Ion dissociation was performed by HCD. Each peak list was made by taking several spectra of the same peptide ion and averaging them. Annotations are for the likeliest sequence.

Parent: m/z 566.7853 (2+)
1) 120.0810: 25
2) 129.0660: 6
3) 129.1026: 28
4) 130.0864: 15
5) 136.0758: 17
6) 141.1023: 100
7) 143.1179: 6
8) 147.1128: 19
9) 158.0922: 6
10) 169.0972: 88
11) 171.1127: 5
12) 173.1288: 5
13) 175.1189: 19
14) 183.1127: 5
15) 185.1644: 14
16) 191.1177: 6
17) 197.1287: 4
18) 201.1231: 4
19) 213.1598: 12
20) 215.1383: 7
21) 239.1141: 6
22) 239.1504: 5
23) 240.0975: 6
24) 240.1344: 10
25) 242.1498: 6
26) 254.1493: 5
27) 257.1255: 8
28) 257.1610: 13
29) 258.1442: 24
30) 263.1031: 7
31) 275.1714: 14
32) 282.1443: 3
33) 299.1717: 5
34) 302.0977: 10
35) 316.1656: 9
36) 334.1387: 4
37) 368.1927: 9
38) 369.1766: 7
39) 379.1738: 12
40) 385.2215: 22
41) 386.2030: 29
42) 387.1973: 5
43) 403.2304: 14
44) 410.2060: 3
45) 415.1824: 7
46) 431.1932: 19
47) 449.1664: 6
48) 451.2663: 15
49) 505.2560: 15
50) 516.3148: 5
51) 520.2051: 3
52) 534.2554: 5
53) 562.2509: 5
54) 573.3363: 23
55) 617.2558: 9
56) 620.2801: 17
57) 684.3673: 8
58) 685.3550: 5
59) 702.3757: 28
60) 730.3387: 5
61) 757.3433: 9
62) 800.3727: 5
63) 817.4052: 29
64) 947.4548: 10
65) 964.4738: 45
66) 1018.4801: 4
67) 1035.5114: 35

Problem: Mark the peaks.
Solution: 141.10: a2, 169.10: b2, 964.47: y8, 1035.51: y9, 817.41: y7, 386.20: y3-NH3, 129.10: y1-H2O, 702.38: y6, 120.08: F immonium, 258.14: y2-NH3, 573.34: y5, 385.22: y3-H2O, 147.11: y1, 431.19: b4, 130.09: y1-NH3, 403.23: y3, 275.17: y2, 257.16: y2-H2O, 302.10: int(DEG), 947.45: y8-NH3, 316.17: b3, 617.26: b6, 257.13: int(QQ), 684.37: y6-H2O, 263.10: int(FD), 415.18: int(DEGI), 143.12: int(GI-CO), 449.17: int(FDEG), 242.15: int(IQ), 516.31: y4, 299.17: int(GIQ), 730.34: b7, 685.36: y6-NH3, 800.37: y7-NH3, 171.11: int(GI), 1018.48: y9-NH3, 334.14: int(AFD)

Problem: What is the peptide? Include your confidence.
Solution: PAFDEGIQQK
Confidence: near certain, 99%
Alternatives: nothing close

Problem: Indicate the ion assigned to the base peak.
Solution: mz=141.1023; ion=a2; description=the first 2 residues (PA), charge 1+, minus CO

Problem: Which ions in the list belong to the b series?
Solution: b2, b3, b4, b6 and b7.